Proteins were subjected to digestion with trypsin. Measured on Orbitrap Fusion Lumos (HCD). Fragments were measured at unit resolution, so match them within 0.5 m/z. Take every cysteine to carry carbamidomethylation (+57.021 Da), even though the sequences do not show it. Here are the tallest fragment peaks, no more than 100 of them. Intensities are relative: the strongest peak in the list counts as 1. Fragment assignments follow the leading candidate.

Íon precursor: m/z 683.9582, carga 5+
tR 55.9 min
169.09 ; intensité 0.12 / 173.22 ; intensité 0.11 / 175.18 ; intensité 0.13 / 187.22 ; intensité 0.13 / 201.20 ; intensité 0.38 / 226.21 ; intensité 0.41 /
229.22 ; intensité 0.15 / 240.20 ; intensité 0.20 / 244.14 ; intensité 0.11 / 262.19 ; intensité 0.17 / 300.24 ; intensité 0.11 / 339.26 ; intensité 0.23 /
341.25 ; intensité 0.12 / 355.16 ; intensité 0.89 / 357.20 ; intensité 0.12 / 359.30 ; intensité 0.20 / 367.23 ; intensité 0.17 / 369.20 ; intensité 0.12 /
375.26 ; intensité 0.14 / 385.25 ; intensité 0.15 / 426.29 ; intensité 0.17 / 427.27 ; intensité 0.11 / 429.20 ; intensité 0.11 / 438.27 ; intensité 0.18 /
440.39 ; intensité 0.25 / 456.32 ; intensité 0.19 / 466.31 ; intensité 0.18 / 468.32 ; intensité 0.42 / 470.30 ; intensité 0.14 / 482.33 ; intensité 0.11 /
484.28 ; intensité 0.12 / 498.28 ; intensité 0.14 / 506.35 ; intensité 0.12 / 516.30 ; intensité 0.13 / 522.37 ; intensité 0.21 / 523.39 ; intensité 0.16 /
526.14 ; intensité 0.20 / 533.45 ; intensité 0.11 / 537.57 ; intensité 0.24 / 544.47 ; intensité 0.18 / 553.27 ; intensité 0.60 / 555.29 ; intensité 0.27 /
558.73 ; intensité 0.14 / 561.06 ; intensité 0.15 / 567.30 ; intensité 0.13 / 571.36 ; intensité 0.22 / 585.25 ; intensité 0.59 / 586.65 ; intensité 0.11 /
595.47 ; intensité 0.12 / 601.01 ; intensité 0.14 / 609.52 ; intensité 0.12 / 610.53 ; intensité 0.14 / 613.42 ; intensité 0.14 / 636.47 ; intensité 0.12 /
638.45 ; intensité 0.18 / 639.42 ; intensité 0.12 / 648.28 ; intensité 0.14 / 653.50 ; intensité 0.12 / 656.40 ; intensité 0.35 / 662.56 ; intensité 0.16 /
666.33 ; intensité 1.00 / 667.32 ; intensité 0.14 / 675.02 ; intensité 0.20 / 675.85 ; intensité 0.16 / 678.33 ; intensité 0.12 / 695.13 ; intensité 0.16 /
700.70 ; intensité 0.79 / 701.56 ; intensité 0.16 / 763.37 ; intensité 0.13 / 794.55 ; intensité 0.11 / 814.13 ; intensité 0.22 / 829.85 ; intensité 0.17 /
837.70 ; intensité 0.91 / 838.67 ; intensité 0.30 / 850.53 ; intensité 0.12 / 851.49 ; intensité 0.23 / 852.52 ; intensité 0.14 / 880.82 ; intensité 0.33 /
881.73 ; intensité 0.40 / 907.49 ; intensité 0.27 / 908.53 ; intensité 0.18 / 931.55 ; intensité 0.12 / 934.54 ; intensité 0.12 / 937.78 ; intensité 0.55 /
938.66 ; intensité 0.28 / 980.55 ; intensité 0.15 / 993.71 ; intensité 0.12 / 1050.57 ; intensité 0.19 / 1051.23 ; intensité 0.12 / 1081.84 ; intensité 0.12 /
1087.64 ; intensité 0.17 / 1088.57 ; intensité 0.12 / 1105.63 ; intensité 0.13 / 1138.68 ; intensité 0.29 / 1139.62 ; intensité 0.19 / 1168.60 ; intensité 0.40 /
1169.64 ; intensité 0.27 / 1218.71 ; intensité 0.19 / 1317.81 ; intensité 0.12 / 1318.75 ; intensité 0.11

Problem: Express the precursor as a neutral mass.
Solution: Mass (neutral) 3414.755 Da, computed as (m/z − 1.00728) × 5.

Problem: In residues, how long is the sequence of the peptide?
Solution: A total of 33 residues.

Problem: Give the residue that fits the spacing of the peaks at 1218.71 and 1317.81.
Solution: Here the gap is 99.10, a match for valine (V) with its residue mass of 99.07.

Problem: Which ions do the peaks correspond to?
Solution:
359.30 → y3
934.54 → y9
1168.60 → y11
653.50 → y12(2+)
837.70 → y16(2+)
880.82 → y17(2+)
937.78 → y18(2+)
700.70 → y20(3+)
375.26 → b4
907.49 → b9
1105.63 → b11
553.27 → b11(2+)
1218.71 → b12
1317.81 → b13
881.73 → b25(3+)
555.29 → y5-H2O
357.20 → b4-H2O
1087.64 → b11-H2O
175.18 → y1 or b2
244.14 → b3-H2O or y2-H2O
262.19 → y2 or b3
908.53 → b9 13C
1088.57 → b11-H2O 13C
1169.64 → y11 13C
1318.75 → b13 13C

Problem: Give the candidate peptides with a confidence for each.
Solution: SSSLPHANLPTLVPQLSPSALHPHCGSGTLPSR 99%

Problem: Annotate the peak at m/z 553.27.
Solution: The peak at m/z 553.27 is assigned to b11(2+), which represents the first 11 residues (SSSLPHANLPT), charge 2+.

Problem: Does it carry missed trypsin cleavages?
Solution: No.

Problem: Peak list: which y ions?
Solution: y3, y9, y11, y12, y16, y17, y18 and y20.

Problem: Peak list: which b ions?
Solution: b4, b9, b11, b12, b13 and b25.